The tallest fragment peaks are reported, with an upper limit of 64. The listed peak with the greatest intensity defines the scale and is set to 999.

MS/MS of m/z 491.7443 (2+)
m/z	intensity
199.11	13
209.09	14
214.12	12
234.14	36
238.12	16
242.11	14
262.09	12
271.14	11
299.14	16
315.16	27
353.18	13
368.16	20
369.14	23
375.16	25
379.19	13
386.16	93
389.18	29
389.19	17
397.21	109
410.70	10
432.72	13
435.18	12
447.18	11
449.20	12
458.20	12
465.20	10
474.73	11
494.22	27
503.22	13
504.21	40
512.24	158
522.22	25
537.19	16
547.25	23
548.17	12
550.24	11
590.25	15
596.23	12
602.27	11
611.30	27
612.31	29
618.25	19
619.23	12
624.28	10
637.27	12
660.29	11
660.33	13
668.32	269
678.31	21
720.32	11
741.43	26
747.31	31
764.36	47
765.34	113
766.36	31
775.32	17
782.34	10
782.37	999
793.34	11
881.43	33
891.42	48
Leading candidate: TVNGVDYSK
Confidence: very high, 99%
Elemental formula: C42H67N11O16
Calculated monoisotopic mass: 981.4767 Da
Share of listed intensity explained: 71%
Peaks accounted for:
m/z 214.12: VN internal
m/z 234.14: y_2
m/z 271.14: VNG internal
m/z 315.16: b_3
m/z 386.16: NGVD internal
m/z 397.21: y_3
m/z 465.20: VDYS internal
m/z 494.22: y_4-H2O
m/z 512.24: y_4
m/z 611.30: y_5
m/z 668.32: y_6
m/z 764.36: y_7-H2O
m/z 765.34: y_7-NH3
m/z 782.37: y_7
m/z 881.43: y_8

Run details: The sample under study is from Flavobacterium johnsoniae. The enzyme used for digestion was trypsin. Note that the instrument was timsTOF Pro.